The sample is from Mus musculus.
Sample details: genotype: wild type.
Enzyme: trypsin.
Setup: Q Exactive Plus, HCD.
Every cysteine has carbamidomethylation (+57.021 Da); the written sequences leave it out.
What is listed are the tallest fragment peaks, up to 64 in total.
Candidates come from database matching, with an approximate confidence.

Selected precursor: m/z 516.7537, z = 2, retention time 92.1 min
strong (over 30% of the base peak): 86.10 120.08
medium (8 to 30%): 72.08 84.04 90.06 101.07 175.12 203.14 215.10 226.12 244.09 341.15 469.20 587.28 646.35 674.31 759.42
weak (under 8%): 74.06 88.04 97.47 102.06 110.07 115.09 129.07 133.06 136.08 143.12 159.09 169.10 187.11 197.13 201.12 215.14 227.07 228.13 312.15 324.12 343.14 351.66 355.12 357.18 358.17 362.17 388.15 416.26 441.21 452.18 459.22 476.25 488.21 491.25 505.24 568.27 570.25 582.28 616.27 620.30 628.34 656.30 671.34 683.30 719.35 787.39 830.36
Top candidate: VDFPQDQLA 0.70
What each peak is: 90.06 = y1, 203.14 = y2, 671.34 = y6, 215.10 = b2, 362.17 = b3, 459.22 = b4, 587.28 = b5, 830.36 = b7, 441.21 = b4-H2O, 570.25 = b5-NH3, 187.11 = a2, 226.12 = int. PQ, 244.09 = int. QD, 341.15 = int. PQD, 357.18 = int. DQL, 469.20 = int. PQDQ, 488.21 = int. DFPQ, 582.28 = int. PQDQL, 72.08 = V immonium, 84.04 = Q-NH3 immonium, 86.10 = L/I immonium, 88.04 = D immonium, 101.07 = Q immonium, 120.08 = F immonium